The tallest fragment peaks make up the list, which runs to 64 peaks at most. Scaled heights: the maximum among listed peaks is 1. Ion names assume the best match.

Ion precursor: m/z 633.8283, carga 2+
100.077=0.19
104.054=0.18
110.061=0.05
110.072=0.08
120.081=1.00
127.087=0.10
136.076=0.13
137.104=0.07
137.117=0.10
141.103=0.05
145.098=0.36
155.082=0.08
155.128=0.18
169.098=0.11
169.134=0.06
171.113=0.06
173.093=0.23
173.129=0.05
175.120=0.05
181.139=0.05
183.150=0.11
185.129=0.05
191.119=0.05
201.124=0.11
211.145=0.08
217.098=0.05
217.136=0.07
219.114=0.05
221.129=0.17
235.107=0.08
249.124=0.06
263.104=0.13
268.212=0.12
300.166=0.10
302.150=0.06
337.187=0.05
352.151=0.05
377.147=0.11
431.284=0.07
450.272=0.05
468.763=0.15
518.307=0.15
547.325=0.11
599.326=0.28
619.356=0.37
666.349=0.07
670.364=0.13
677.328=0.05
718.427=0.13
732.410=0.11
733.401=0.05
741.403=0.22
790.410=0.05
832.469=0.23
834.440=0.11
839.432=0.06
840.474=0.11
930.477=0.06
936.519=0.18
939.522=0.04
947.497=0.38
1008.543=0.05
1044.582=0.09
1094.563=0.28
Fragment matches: 120.081 [imm F] | 136.076 [imm Y] | 137.117 [y(1)-18] | 145.098 [a(2)] | 155.082 [b(2)-18] | 155.128 [y(1)] | 173.093 [b(2)] | 173.129 [int. VT-28] | 201.124 [int. VT] | 221.129 [int. TF-28] | 235.107 [int. FD-28] | 249.124 [int. TF] | 263.104 [int. FD] | 268.212 [y(2)] | 302.150 [b(3)-18] | 352.151 [int. TSY] | 377.147 [int. FDN] | 518.307 [y(4)] | 619.356 [y(5)] | 718.427 [y(6)] | 832.469 [y(7)] | 930.477 [y(8)-17] | 947.497 [y(8)] | 1094.563 [y(9)]
ID: ATFDNVTSYLK[+8.0142]
Posterior probability: 0.99
Other possibilities: none
Mods: a heavy SILAC label on K11 | Molecular formula: C51[13C]6H87N11[15N]2O19 | Error: +2.9 ppm | Explained intensity: 56% | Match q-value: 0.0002 | Protein match: tRNA (guanine-N(7)-)-methyltransferase non-catalytic subunit WDR4 (WDR4, P57081) | Residues: 363-373 | Taxon: Homo sapiens

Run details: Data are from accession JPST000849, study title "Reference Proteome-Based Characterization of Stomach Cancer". The sample was taken from Homo sapiens. Sample conditions: strain: SNU-16; material: cells; health: stomach cancer; fraction: fraction 6. Protease: trypsin. Peptides were fragmented with HCD and the spectra were recorded on Q Exactive.